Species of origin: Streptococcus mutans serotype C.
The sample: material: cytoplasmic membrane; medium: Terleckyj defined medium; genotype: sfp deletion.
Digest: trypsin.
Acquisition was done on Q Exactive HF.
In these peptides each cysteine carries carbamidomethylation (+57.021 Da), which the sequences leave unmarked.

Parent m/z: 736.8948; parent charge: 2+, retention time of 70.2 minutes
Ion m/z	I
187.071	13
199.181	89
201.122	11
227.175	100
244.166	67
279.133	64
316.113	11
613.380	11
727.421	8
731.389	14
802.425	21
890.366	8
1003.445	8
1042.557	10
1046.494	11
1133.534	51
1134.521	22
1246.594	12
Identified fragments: 244.166: y2 +PK | 731.389: y7 | 802.425: y8 +A | 1046.494: y10 +DE | 1133.534: y11 +S | 1246.594: y12 +I | 227.175: b2 +IL | 199.181: a2 | 201.122: internal IS | 316.113: internal DEA
Proposed peptides:
1. ILISDEATSALDPK	90%
Modifications: none
Formula: C64H109N15O24
Calculated mass: 1471.7770 Da
Precursor mass error: -1.3 ppm
Share of listed intensity explained: 73%
Cleavages seen: 6 of 13
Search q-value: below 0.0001
Protein: Methionine import ATP-binding protein MetN (metN, Q93DA2)
Position in protein: 170-183
Order taken from the database: D5-E6, T8-D12, P13-K14